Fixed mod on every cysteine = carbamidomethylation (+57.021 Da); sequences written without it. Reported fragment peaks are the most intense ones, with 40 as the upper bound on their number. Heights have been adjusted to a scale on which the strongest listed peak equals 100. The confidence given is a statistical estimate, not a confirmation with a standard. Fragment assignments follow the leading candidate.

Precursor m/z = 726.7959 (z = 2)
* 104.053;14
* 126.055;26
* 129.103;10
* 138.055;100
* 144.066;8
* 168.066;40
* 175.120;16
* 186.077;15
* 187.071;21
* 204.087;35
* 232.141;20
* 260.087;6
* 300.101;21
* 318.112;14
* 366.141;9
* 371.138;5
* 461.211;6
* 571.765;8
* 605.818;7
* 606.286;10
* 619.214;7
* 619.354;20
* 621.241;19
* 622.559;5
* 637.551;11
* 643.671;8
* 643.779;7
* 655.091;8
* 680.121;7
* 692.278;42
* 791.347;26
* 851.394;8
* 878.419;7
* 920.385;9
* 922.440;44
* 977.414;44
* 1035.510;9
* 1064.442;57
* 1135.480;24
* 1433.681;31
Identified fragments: y1 +R at 175.120, y2 +G at 232.141, y4 +ND at 461.211, y5 +C at 621.241, y6 +A at 692.278, y7 +V at 791.347, y8 +E at 920.385, y9 +G at 977.414, y10 +S at 1064.442, y11 +A at 1135.480, b2 +EG at 187.071, b3 +M at 318.112, b3-H2O at 300.101, b4-H2O at 371.138, imm M at 104.053
Peptide candidates:
1. EGMASGEVACNDGR, probability 99%
Calculated monoisotopic mass: 1451.5769 Da
Precursor error: +0.2 ppm
Backbone bonds with an ion: 11 of 13
Residues the ladder does not order: E1-G2, N11-D12

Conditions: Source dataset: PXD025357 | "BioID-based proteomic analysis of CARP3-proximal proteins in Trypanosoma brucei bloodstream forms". Source organism: Trypanosoma brucei. Sample conditions: material: cells; time: bloodstream form. Cleavage enzyme: trypsin. Spectra from Q Exactive. Fragments with a clear isotope pattern were recalculated as singly charged ions.